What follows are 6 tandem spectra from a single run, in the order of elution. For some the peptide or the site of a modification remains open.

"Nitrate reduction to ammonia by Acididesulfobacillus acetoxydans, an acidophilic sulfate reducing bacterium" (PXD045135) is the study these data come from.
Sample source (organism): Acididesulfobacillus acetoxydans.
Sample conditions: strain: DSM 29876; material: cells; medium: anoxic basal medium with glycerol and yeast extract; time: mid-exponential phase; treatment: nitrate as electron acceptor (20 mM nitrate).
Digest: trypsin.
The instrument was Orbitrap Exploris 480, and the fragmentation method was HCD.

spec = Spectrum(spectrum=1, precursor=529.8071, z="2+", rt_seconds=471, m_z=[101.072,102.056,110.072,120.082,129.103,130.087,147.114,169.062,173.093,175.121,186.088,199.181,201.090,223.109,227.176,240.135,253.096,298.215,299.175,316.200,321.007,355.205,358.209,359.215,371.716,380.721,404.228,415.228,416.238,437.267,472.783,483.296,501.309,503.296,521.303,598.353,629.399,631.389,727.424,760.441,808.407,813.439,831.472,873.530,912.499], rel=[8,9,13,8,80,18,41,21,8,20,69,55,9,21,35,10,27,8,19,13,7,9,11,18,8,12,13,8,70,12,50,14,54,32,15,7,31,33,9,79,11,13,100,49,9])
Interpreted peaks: 101.07 (Q immonium), 129.10 (y1-H2O), 130.09 (y1-NH3), 147.11 (y1), 169.06 (b2-NH3), 186.09 (b2), 299.18 (b3), 371.72 (y7-H2O 2+), 380.72 (y7 2+), 437.27 (y8 2+), 483.30 (y5-H2O), 501.31 (y5), 521.30 (p-NH3 2+), 629.40 (y6), 760.44 (y7), 813.44 (b8), 873.53 (y8), 912.50 (b9)
Matches:
* GQLMKPSAVK	secure, 99%
Modifications: none | Calculated mass: 1057.5954 Da | Cleavages seen: 6 of 9 | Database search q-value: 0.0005 | Protein's organism: Acididesulfobacillus acetoxydans | Observed mass: 1057.600 Da
Further peaks fit a co-eluting peptide: LLAEKVQTR, 2+, precursor 529.33. Ions: 175.12 (y1), 227.18 (b2), 298.22 (b3), 404.23 (y3), 503.30 (y4), 631.39 (y5), 831.47 (y7)

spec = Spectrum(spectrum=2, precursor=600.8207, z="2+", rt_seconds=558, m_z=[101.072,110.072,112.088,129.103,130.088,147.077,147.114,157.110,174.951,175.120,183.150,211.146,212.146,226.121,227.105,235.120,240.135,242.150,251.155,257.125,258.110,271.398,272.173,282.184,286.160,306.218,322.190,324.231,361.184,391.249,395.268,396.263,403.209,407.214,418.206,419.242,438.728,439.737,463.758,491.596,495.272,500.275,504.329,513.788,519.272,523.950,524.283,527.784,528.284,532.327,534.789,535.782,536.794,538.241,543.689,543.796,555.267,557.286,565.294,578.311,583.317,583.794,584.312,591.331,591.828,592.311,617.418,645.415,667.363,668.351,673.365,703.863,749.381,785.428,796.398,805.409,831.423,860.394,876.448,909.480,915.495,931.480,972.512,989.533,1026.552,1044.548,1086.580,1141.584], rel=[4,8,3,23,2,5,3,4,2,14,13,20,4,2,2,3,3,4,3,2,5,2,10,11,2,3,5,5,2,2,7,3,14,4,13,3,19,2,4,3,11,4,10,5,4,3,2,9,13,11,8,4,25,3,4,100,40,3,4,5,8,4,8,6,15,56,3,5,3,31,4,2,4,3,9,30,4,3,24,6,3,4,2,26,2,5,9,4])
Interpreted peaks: 101.07 (Q immonium), 112.09 (R-NH3 immonium), 147.08 (y1), 257.13 (y2-H2O), 258.11 (y2-NH3), 407.21 (b6 2+), 463.76 (b7 2+), 519.27 (b8-NH3 2+), 527.78 (b8 2+), 528.28 (b4), 592.31 (p-NH3 2+), 667.36 (b5-NH3), 673.37 (y5), 796.40 (b6-NH3), 909.48 (b7-NH3), 915.50 (y7), 1044.55 (y8)
Matches:
* RELERELQQ	secure, 98%
Modifications: none | Calculated mass: 1199.6258 Da | Cleavages seen: 6 of 8 | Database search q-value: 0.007 | Protein's organism: Acididesulfobacillus acetoxydans | Observed mass: 1199.627 Da

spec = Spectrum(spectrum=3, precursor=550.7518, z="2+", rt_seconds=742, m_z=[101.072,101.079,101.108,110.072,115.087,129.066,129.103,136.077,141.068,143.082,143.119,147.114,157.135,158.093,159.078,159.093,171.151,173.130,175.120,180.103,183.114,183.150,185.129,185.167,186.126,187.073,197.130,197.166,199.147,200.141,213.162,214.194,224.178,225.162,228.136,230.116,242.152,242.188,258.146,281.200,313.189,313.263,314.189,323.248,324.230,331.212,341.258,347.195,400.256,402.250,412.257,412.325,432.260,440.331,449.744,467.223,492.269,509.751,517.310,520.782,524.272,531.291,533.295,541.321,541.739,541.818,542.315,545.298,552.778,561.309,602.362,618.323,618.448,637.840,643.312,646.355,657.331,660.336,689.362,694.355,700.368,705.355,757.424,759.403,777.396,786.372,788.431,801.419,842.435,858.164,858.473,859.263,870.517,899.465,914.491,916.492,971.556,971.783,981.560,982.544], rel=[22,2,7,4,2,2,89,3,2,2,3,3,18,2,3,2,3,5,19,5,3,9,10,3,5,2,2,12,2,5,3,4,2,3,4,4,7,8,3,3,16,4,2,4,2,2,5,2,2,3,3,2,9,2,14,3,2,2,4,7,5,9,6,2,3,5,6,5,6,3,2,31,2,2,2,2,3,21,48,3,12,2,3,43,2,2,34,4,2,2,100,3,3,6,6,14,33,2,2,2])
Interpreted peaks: 101.07 (a1), 136.08 (Y immonium), 158.09 (y1-NH3), 175.12 (y1), 467.22 (y3), 541.74 (p-H2O 2+), 694.36 (y5)
Matches:
* QMM(ox)NIYER	favoured, 70%
* QM(ox)MNIYER	outside chance, 5%
Observed mass: 1099.489 Da
Further peaks fit a co-eluting peptide: ALQVAGETGVR, 2+, precursor 550.81. Ions: 185.13 (b2), 313.19 (b3), 412.26 (b4), 618.32 (y6), 689.36 (y7), 788.43 (y8)

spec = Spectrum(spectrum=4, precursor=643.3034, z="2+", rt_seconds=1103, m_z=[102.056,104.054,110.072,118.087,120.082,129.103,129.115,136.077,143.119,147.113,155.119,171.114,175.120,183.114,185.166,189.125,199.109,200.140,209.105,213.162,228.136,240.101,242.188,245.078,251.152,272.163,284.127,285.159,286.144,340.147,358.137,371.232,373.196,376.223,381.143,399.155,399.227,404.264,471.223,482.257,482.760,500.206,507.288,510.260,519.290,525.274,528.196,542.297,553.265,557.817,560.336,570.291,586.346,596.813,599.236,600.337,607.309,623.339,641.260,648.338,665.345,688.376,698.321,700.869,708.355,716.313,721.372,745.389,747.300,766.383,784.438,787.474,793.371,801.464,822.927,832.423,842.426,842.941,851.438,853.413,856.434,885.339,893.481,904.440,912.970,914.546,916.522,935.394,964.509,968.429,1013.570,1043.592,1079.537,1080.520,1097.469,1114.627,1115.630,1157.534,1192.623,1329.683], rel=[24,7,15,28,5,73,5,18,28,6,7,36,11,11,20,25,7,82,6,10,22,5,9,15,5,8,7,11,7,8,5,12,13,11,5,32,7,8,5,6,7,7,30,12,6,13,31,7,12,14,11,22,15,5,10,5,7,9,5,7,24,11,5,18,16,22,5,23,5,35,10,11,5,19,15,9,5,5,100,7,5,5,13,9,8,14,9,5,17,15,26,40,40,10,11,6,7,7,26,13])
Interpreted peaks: 102.06 (E immonium), 118.09 (y1), 171.11 (y2-H2O), 185.17 (a2), 189.13 (y2), 213.16 (b2), 242.19 (a3), 371.23 (a4), 399.23 (b4), 542.30 (a6), 553.27 (b6-NH3), 570.29 (b6), 716.31 (y7), 853.41 (b9), 968.43 (b10), 1097.47 (b11)
Matches:
* VIGEGNPGEDEAV	probable, 90%
Modifications: none | Calculated mass: 1284.5834 Da | Cleavages seen: 7 of 12 | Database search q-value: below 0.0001 | Protein's organism: Acididesulfobacillus acetoxydans | Observed mass: 1284.592 Da
Further peaks fit a co-eluting peptide: NIGIMAHIDAGKTTTTER, 3+, precursor 643.67. Ions: 175.12 (y1), 228.14 (b2), 285.16 (b3), 607.31 (y5), 708.36 (y6), 964.51 (y9), 1079.54 (y10), 1192.62 (y11), 1329.68 (y12)

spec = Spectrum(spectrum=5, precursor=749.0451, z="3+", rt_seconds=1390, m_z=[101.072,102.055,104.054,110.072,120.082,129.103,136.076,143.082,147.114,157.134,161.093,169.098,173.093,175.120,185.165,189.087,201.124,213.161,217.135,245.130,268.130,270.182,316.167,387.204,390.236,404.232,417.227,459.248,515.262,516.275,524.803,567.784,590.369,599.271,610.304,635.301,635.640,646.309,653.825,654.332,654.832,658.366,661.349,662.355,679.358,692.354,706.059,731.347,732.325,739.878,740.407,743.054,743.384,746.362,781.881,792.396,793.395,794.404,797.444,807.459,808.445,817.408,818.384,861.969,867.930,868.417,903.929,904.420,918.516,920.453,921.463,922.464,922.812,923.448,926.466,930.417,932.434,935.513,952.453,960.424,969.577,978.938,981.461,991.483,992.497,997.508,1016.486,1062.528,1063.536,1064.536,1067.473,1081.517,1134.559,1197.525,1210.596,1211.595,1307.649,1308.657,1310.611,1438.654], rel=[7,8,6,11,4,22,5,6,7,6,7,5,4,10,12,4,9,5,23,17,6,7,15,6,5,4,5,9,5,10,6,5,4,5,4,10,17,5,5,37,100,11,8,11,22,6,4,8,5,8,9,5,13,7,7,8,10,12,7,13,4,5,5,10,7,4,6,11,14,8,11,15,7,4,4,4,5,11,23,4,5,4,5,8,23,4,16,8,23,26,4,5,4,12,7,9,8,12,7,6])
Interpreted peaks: 101.07 (Q immonium), 102.06 (E immonium), 104.05 (M immonium), 136.08 (Y immonium), 175.12 (y1), 217.14 (a2), 245.13 (b2), 404.23 (y6 2+), 417.23 (y3), 524.80 (y8 2+), 599.27 (b10 2+), 679.36 (y5), 731.35 (b6), 743.05 (p-H2O 3+), 743.38 (p-NH3 3+), 807.46 (y6), 818.38 (b7), 935.51 (y7), 981.46 (b8), 992.50 (y16-NH3 2+), 1197.53 (b10), 1310.61 (b11), 1438.65 (b12)
Matches:
* MLSRNESYSELQKYVQNR	secure, 99%
Modifications: none | Calculated mass: 2244.0957 Da | Cleavages seen: 10 of 17 | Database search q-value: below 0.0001 | Protein's organism: Acididesulfobacillus acetoxydans | Observed mass: 2244.113 Da

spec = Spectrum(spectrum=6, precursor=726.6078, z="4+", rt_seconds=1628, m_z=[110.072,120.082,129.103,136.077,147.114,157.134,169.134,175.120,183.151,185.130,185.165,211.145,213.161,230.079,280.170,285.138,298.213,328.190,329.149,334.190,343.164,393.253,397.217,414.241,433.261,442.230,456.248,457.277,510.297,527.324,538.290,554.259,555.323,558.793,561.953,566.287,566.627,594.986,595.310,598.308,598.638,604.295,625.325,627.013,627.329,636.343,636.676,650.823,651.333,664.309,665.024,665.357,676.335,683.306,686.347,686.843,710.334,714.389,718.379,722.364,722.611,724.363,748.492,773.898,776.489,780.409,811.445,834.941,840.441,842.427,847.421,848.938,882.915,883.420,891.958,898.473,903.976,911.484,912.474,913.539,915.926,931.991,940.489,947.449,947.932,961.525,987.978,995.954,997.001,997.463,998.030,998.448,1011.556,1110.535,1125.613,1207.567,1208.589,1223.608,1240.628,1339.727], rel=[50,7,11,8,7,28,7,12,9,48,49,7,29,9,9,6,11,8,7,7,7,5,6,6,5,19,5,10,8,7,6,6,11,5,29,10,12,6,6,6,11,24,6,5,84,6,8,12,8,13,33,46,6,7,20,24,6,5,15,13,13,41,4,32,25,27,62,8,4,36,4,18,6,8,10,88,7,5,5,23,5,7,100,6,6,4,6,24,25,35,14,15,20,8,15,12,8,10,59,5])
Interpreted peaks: 110.07 (H immonium), 120.08 (F immonium), 136.08 (Y immonium), 175.12 (y1), 457.28 (b8 2+), 554.26 (y4), 566.29 (b15 3+), 566.63 (b15 3+ iso1), 598.64 (b16 3+), 604.30 (y9 2+), 636.34 (b17 3+), 636.68 (b17 3+ iso1), 664.31 (y16 3+), 683.31 (y5), 714.39 (b13-NH3 2+), 722.36 (p-NH3 4+), 722.61 (p-NH3 4+ iso1), 748.49 (a7), 776.49 (b7), 780.41 (b14 2+), 840.44 (b15-NH3 2+), 848.94 (b15 2+), 882.92 (y14 2+), 883.42 (y14 2+ iso1), 913.54 (b8), 947.45 (y15 2+), 995.95 (y16 2+), 997.46 (y7), 1110.54 (y8), 1207.57 (y9), 1339.73 (b12-H2O)
Matches:
* NPVRLPVHPEAFSDHPLWQEYSER	probable, 90%
Modifications: none | Calculated mass: 2902.4151 Da | Cleavages seen: 11 of 23 | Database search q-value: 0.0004 | Protein's organism: Acididesulfobacillus acetoxydans | Observed mass: 2902.402 Da
Further peaks fit a co-eluting peptide: IVDNLSPSYAFVK, 2+, precursor 726.90. Ions: 147.11 (y1), 213.16 (b2), 328.19 (b3), 393.25 (y3), 442.23 (b4), 811.45 (y7), 898.47 (y8), 1011.56 (y9), 1240.63 (y11)